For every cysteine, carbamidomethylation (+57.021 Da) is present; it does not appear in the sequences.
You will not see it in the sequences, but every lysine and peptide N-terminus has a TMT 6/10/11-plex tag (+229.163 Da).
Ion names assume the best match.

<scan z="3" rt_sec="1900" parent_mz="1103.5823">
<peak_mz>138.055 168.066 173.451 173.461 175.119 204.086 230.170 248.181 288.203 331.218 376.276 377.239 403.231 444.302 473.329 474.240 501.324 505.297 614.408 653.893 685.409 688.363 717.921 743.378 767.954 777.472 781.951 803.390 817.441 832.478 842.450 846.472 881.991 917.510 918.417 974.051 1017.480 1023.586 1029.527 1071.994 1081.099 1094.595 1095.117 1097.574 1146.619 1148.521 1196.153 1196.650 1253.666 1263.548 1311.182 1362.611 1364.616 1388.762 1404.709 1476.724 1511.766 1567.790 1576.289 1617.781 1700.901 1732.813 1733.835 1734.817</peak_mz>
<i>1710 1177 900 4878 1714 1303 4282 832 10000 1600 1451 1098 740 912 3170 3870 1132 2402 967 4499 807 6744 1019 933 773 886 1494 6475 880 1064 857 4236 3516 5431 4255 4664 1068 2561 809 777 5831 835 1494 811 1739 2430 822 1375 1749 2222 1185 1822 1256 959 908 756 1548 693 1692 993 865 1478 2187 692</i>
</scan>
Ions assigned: 175.119 (y1 +R), 288.203 (y2 +L), 403.231 (y3 +D), 688.363 (y6 +GVE), 803.390 (y7 +D), 918.417 (y8 +N(+0.98)), 1017.480 (y9 +V), 1148.521 (y10 +M), 1263.548 (y11 +D), 1362.611 (y12 +V), 1617.781 (y15 +AAL), 1404.709 (y23++), 331.218 (b1 +T), 444.302 (b2 +L), 501.324 (b3 +G), 614.408 (b4 +L), 777.472 (b5 +Y), 653.893 (b8++ +GKD), 717.921 (b9++ +Q), 781.951 (b10++ +Q), 846.472 (b11++ +E), 881.991 (b12++ +A), 917.510 (b13++ +A), 974.051 (b14++ +L), 1023.586 (b15++ +V), 1081.099 (b16++ +D), 1146.619 (b17++ +M), 1196.153 (b18++ +V), 1253.666 (b19++ +N(+0.98)), 1311.182 (b20++ +D), 1567.790 (b25++), 473.329 (a3), 1097.574 (prec-H2O+++), 230.170 (tag ion), 1196.650 (b18++ isotope)
Ranking:
- TLGLYGKDQQEAALVDMVN(+0.98)DGVEDLR - 0.90
Mods: deamidation on N19
Chemical formula: C137[13C]8H236N34[15N]2O49S
Precursor error: +7.2 ppm
Cleavages seen: 21 of 25
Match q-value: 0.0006
Protein: Glutathione S-transferase P (GSTP1, P09211)
Position in protein: 76-101
Observed mass: 3307.725 Da
Order not shown by the fragments: G6-D8, G21-E23

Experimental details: The sample originates from Homo sapiens. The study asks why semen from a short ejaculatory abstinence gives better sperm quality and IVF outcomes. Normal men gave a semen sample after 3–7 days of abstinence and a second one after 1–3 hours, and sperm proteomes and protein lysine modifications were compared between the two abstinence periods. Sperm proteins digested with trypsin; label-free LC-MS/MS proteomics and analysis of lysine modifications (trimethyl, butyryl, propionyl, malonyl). The sample: material: sperm from semen; clinical group: normal. The proteins were cleaved with trypsin. MS2 spectra: HCD, acquired on Orbitrap Fusion.